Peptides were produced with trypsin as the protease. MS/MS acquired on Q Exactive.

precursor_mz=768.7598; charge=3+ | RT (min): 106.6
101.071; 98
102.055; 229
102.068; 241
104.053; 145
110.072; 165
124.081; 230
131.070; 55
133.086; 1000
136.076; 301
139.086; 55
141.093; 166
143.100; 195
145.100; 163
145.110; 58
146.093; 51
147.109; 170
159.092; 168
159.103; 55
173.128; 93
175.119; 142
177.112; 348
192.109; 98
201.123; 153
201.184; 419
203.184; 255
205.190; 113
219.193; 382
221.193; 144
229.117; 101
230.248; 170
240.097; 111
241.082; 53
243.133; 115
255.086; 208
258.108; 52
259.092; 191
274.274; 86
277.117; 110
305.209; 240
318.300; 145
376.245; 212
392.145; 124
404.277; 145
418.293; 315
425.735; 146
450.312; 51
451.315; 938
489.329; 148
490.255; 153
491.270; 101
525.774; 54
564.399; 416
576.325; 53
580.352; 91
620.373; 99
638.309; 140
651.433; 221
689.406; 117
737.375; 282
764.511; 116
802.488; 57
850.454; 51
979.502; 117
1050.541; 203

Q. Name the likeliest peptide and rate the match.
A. (itraq8)-ADM(ox)VIEAVFEDLSLK(itraq8) (confidence 0.99)

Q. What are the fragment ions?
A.
451.315: y1
564.399: y2
651.433: y3
764.511: y4
376.245: b1
491.270: b2
638.309: b3
737.375: b4
850.454: b5
979.502: b6
1050.541: b7
392.145: int. FED
102.055: immonium E
104.053: immonium M
305.209: tag ion

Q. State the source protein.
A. Trifunctional enzyme subunit alpha, mitochondrial (HADHA, P40939), residues 441 to 455.